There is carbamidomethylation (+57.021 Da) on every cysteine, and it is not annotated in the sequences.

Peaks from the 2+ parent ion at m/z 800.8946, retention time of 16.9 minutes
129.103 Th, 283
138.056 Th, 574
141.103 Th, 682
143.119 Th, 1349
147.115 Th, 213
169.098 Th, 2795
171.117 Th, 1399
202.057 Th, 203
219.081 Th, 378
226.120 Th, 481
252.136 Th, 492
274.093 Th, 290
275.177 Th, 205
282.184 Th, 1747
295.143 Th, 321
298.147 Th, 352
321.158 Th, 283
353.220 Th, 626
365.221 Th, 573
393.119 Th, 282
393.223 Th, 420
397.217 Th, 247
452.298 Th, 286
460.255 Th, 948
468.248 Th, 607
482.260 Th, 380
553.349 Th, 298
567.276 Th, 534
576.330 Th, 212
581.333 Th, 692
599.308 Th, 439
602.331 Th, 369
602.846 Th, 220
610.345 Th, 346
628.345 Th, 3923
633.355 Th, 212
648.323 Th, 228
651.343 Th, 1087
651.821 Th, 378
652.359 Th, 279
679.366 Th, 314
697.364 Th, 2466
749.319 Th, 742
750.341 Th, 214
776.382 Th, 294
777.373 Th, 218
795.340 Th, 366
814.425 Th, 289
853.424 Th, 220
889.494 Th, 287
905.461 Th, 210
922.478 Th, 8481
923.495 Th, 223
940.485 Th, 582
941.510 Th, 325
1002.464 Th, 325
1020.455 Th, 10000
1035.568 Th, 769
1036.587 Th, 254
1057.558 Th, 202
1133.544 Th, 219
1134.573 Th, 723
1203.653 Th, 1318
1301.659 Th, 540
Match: AVEPALPQS[Phospho]PAGGAGAK (prob. 90%)
Mods: phosphorylation on S9
Chemical formula: C66H110N19O25P
Precursor error: +5.5 ppm
Bonds covered: 7 of 16
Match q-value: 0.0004
Source protein: Ribosome biogenesis protein SLX9 homolog (Slx9, P58468)
Protein positions: 30-46
Taxon: Mus musculus
Precursor neutral mass: 1599.775 Da
Order taken from the database: A1-V2, E3-A5, P7-Q8, P10-A11, G12-A16
Interpreted peaks: 1020.46 is y11 | 922.48 is y11-H3PO4 | 628.35 is y8 | 169.10 is PA internal | 697.36 is y9-H3PO4 | 282.18 is PAL internal | 171.12 is b2 | 143.12 is a2 | 1203.65 is y14-H3PO4 | 460.26 is y6 | 1035.57 is y12-H3PO4 | 581.33 is b6 | 141.10 is PA-CO internal | 468.25 is b5 | 567.28 is y12^2 | 226.12 is PQ internal | 602.33 is y14-H3PO4^2 | 795.34 is y9 | 129.10 is y1-H2O | 393.12 is PQS[Phospho] internal | 1133.54 is y12 | 147.12 is y1

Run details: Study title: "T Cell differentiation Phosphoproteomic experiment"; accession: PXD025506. Taxon: Mus musculus. Sample conditions: strain: D10.G4.1 T cell line; material: CD4+ T cells; time: 10 min; medium: RPMI 1640 with 10% fetal bovine serum and IL-2; extract: Fe-NTA phosphopeptide enrichment of tryptic digest. The protein sample was treated with trypsin for digestion. Tandem mass spectra were obtained on Q Exactive HF.